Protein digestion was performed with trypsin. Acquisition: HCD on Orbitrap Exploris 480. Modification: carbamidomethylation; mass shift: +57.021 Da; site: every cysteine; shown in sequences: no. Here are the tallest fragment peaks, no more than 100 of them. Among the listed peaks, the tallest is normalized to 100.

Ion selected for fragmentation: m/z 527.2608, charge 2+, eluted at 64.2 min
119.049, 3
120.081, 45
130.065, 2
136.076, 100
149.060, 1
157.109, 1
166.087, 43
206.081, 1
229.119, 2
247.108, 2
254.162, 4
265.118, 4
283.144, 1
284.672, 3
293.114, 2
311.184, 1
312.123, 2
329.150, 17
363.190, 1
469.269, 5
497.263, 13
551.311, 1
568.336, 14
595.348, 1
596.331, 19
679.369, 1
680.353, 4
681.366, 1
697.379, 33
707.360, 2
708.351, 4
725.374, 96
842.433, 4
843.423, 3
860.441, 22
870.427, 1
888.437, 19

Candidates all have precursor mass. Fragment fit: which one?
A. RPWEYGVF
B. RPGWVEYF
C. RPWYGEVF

Select B (RPGWVEYF).

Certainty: 99%
Annotated peaks: 120.081 is immonium F, 136.076 is immonium Y, 166.087 is y1, 229.119 is int(VE), 254.162 is b2, 265.118 is int(EY-CO), 293.114 is int(EY), 311.184 is b3, 329.150 is y2, 363.190 is b6²⁺, 469.269 is a4, 497.263 is b4, 568.336 is a5, 596.331 is b5, 697.379 is a6, 707.360 is b6-H2O, 708.351 is b6-NH3, 725.374 is b6, 860.441 is a7, 870.427 is b7-H2O, 888.437 is b7